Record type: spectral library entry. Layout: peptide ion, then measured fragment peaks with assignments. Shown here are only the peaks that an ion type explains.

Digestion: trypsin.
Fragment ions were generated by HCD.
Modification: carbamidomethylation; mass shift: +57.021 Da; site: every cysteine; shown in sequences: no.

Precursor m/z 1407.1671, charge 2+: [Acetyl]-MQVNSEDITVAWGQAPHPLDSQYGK
207.124 74 (PH-CO internal)
235.120 66 (PH internal)
302.117 1000 (b_2)
332.108 59 (SED internal)
342.178 98 (QVN internal)
367.198 115 (y_3)
373.189 87 (a_3)
401.186 769 (b_3)
446.150 81 (NSED internal)
495.252 79 (y_4)
515.231 271 (b_4)
582.290 267 (y_5)
584.247 81 (b_5-H2O)
602.260 358 (b_5)
697.315 104 (y_6)
713.292 217 (b_6-H2O)
731.303 125 (b_6)
810.404 70 (y_7)
828.324 92 (b_7-H2O)
829.310 160 (b_7-NH3)
846.333 215 (b_7)
907.450 706 (y_8)
959.417 114 (b_8)
1042.466 155 (b_9-H2O)
1060.451 106 (b_9)
1141.565 871 (y_10)
1212.602 260 (y_11)
1312.142 92 (y_24-NH3^2+)
1323.631 170 (y_12-NH3)
1380.642 92 (y_13-NH3)
1397.684 558 (y_13)
1583.759 514 (y_14)
1654.802 615 (y_15)
1753.861 242 (y_16)
1854.923 414 (y_17)
1906.885 100 (b_17)
Probability: 99%